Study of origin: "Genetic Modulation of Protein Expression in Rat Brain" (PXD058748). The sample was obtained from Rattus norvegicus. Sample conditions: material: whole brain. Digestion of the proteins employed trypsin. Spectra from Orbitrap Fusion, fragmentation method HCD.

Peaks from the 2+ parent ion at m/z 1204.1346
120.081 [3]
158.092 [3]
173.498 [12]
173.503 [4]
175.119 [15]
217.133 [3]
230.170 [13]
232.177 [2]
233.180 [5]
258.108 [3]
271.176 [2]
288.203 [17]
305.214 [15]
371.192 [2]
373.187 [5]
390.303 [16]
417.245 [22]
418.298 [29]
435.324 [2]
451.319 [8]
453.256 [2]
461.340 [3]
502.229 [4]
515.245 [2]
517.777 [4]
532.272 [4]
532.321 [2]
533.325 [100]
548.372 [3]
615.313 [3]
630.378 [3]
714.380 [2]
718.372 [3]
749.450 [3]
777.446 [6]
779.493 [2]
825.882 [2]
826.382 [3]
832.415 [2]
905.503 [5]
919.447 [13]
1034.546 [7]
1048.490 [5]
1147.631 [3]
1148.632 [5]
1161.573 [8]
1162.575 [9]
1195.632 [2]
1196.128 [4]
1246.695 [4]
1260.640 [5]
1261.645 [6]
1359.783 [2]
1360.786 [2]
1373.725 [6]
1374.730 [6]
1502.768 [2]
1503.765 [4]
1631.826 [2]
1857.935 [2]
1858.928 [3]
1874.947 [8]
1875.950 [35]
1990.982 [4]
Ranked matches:
- [+304.2071]-LDPFQELVLESNSVDELR: 0.99
Precursor mass error: -2.4 ppm | Intensity explained: 76% | Bonds covered: 16 of 17 | Observed mass: 2406.255 Da | Residues the ladder does not order: S13-V14
Ions assigned:
120.081 [3] <F immonium>
158.092 [3] <y1-NH3>
173.498 [12] <unknown>
173.503 [4] <unknown>
175.119 [15] <y1>
217.133 [3] <unknown>
230.170 [13] <unknown>
232.177 [2] <unknown>
233.180 [5] <unknown>
258.108 [3] <QE internal>
271.176 [2] <y2-NH3>
288.203 [17] <y2>
305.214 [15] <whole tag>
371.192 [2] <QEL internal>
373.187 [5] <PFQ internal>
390.303 [16] <a1>
417.245 [22] <y3>
418.298 [29] <b1>
435.324 [2] <unknown>
451.319 [8] <unknown>
453.256 [2] <unknown>
461.340 [3] <unknown>
502.229 [4] <PFQE internal>
515.245 [2] <y4-NH3>
517.777 [4] <unknown>
532.272 [4] <y4>
532.321 [2] <unknown>
533.325 [100] <b2>
548.372 [3] <unknown>
615.313 [3] <PFQEL internal>
630.378 [3] <b3>
714.380 [2] <PFQELV internal>
718.372 [3] <y6>
749.450 [3] <a4>
777.446 [6] <b4>
779.493 [2] <unknown>
825.882 [2] <unknown>
826.382 [3] <unknown>
832.415 [2] <y7>
905.503 [5] <b5>
919.447 [13] <y8>
1034.546 [7] <b6>
1048.490 [5] <y9>
1147.631 [3] <b7>
1148.632 [5] <unknown>
1161.573 [8] <y10>
1162.575 [9] <y10 13C>
1195.632 [2] <precursor-NH3++>
1196.128 [4] <precursor-NH3++ 13C>
1246.695 [4] <b8>
1260.640 [5] <y11>
1261.645 [6] <y11 13C>
1359.783 [2] <b9>
1360.786 [2] <b9 13C>
1373.725 [6] <y12>
1374.730 [6] <y12 13C>
1502.768 [2] <y13>
1503.765 [4] <y13 13C>
1631.826 [2] <unknown>
1857.935 [2] <y16-NH3>
1858.928 [3] <y16-NH3 13C>
1874.947 [8] <y16>
1875.950 [35] <unknown>
1990.982 [4] <unknown>